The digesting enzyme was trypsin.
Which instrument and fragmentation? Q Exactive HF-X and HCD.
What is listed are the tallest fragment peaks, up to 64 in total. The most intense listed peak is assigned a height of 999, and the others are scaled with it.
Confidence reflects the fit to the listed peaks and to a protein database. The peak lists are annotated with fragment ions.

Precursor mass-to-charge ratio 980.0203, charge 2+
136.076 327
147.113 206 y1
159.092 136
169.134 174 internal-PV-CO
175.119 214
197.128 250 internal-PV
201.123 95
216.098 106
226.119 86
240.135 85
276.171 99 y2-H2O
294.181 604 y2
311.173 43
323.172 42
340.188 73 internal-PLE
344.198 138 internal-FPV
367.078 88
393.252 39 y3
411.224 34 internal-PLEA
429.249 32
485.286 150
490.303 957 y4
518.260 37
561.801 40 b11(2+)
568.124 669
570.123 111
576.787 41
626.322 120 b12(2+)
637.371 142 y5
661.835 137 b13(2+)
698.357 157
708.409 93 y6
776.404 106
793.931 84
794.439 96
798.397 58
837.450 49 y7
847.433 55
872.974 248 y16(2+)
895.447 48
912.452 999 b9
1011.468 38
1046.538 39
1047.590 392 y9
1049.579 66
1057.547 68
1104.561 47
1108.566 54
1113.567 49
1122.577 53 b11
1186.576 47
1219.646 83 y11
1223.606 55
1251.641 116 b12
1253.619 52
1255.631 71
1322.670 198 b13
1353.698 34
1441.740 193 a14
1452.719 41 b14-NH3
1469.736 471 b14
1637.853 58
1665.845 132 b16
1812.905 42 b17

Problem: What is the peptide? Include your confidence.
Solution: VDAANRLGDPLEAFPVFK (99%)

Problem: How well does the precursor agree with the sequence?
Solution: The theoretical m/z is 980.0204, which gives an error of -0.1 ppm.

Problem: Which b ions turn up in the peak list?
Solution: b9, b11, b12, b13, b14, b16 and b17.

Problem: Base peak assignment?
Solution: The signal at m/z 912.452 is annotated b9: the first 9 residues (VDAANRLGD), charge 1+.